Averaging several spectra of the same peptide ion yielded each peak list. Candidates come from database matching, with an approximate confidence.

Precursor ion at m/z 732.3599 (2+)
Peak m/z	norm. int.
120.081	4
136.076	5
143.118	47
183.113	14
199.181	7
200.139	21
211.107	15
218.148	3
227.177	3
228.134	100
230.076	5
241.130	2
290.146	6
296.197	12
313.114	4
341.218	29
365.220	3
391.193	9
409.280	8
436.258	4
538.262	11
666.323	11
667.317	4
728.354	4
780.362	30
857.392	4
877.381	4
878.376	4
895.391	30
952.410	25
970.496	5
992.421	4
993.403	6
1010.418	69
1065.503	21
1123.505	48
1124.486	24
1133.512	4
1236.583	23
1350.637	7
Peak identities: 290.146 -> y2 +RD, 391.193 -> y3 +T, 538.262 -> y4 +F, 666.323 -> y5 +Q, 780.362 -> y6 +N, 895.391 -> y7 +D, 1010.418 -> y8 +D, 1123.505 -> y9 +L, 1236.583 -> y10 +L, 1350.637 -> y11 +N, 228.134 -> b2 +IN, 341.218 -> b3 +L, 877.381 -> y7-H2O, 211.107 -> b2-NH3, 200.139 -> a2, 199.181 -> internal LL-CO, 227.177 -> internal LL, 230.076 -> internal DN, 120.081 -> imm(F), 667.317 -> y5 isotope
Match: INLLDDNQFTRD (secure)
Formula: C62H98N18O23; Bonds covered: 10 of 11

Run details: The specimen is from Escherichia coli. The peptide ions were fragmented by HCD.